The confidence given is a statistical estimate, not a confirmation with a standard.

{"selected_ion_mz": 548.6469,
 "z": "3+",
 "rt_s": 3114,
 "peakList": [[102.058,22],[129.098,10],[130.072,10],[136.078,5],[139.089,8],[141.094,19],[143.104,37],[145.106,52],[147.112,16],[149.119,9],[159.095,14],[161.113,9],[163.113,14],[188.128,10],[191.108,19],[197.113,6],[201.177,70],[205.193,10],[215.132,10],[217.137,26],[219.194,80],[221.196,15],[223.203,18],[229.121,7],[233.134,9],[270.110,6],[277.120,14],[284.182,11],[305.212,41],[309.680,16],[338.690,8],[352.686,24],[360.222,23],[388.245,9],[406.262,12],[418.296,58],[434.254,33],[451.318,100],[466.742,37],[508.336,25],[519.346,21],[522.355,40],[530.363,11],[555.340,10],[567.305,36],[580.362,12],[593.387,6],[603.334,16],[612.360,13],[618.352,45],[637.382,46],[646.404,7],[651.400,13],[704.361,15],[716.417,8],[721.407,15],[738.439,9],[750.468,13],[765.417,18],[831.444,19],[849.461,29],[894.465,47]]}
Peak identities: 451.318: y1 +K[iTRAQ8plex], 580.362: y2 +E, 637.382: y3 +G, 750.468: y4 +I, 618.352: b3 +[iTRAQ8plex]-QNA, 765.417: b4 +F, 894.465: b5 +E, 305.212: cleaved tag
Rank 1: [iTRAQ8plex]-QNAFEIGEK[iTRAQ8plex]
How sure: 99%
Modified residues: an iTRAQ 8-plex tag on the N-terminus and an iTRAQ 8-plex tag on K9
Formula: C59[13C]14H118N18[15N]2O22
Theoretical neutral mass: 1642.9140 Da
Share of listed intensity explained: 23%
Cleavages seen: 6 of 8
Neutral mass: 1642.919 Da
Order taken from the database: Q1-A3

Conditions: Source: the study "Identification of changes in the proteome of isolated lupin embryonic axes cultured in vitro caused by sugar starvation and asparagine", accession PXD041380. The study covers Lupinus albus and Lupinus mutabilis. The sample: material: embryonic axes; time: 96 h in vitro culture; medium: Heller medium. The proteins had been digested by trypsin. For these measurements the instrument was Q Exactive.